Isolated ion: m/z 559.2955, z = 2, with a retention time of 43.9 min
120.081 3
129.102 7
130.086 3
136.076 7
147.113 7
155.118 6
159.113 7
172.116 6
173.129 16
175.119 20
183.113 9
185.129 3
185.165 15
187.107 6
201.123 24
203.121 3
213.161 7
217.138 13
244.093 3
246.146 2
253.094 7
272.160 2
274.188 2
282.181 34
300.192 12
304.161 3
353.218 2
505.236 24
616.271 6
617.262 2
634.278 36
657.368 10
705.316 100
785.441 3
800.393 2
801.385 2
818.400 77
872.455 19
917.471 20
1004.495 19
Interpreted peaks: 175.119 is y1 +R | 304.161 is y2 +E | 505.236 is y4 +SN | 634.278 is y5 +E | 705.316 is y6 +A | 818.400 is y7 +L | 917.471 is y8 +V | 1004.495 is y9 +S | 201.123 is b2 +LS | 300.192 is b3 +V | 616.271 is y5-H2O | 800.393 is y7-H2O | 183.113 is b2-H2O | 282.181 is b3-H2O | 173.129 is a2 | 159.113 is internal-SV-CO | 185.129 is internal-LA | 185.165 is internal-VL-CO | 187.107 is internal-SV | 213.161 is internal-VL | 244.093 is internal-NE
Proposed sequence: LSVLAESNER
Assignment confidence: 0.99
Modified residues: none
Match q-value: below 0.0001
Order taken from the database: S7-N8

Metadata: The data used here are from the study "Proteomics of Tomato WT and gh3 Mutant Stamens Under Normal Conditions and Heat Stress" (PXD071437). The biological material was derived from Solanum lycopersicum. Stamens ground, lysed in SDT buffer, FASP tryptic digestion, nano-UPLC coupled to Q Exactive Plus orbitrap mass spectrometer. Proteins were cut into peptides with trypsin.